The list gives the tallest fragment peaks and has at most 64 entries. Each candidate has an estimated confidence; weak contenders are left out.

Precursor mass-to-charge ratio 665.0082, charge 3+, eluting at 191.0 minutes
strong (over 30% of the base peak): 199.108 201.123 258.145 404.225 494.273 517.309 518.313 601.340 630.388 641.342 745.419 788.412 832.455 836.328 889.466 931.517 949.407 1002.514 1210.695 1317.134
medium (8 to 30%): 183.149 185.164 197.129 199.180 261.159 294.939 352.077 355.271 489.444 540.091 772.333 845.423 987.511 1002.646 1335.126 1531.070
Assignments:
ion	m/z
y4	404.225
y5 +I	517.309
y6 +L	630.388
y7 +D	745.419
y8 +S	832.455
y9 +V	931.517
b7	836.328
b8 +L	949.407
b7-CH4SO	772.333
Top candidate: M[+15.9949]GYSAYFLIVSDLIAASR (90%)
Modified residues: oxidation on M1 | Protein match: DNA polymerase III subunit alpha (dnaE, Q8KE50) | Protein positions: 338-355 | Order not fixed by the main ion series: M1-F7, A15-R18

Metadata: Sample from Chlorobaculum tepidum TLS. Sample conditions: material: whole cell lysate; time: 20 hours post incubation. Protease used: trypsin. The method of fragmentation was HCD.